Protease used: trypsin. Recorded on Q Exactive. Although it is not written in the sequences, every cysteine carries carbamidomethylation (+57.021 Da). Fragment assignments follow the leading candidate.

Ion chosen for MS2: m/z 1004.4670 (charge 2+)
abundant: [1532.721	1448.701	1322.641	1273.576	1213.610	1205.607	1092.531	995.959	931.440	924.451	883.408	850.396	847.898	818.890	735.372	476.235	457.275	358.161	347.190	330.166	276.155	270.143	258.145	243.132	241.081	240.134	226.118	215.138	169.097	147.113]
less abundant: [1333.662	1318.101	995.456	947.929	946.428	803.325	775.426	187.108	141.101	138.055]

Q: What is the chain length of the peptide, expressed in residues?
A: A total of 17 residues.

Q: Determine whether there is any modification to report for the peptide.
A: No reportable modification.

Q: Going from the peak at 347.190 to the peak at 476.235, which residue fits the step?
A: gap=129.045; residue=glutamate (E); residue mass=129.043

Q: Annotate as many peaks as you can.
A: y_1 = 147.11, a_2 = 215.14, b_2 = 243.13, y_2-H2O = 258.15, y_2 = 276.16, y_3-NH3 = 330.17, y_3 = 347.19, y_4 = 476.24, y_6 = 735.37, b_7 = 803.33, y_14++ = 818.89, y_7 = 850.40, y_15++ = 883.41, y_16++ = 947.93, parent-H2O++ = 995.46, parent-NH3++ = 995.96, y_9 = 1092.53, y_10 = 1205.61, b_11 = 1273.58, y_11 = 1333.66, y_12 = 1448.70, b_13 = 1532.72

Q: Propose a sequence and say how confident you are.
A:
1. IEEGMDQINKDMKEAEK | 99%

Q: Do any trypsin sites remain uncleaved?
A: Yes; the enzyme missed 2, after K10 and K13.

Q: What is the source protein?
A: Synaptosomal-associated protein 25 (SNAP25, P60877, Macaca mulatta), residues 60 to 76; the same sequence is also encoded elsewhere (other genes: 1).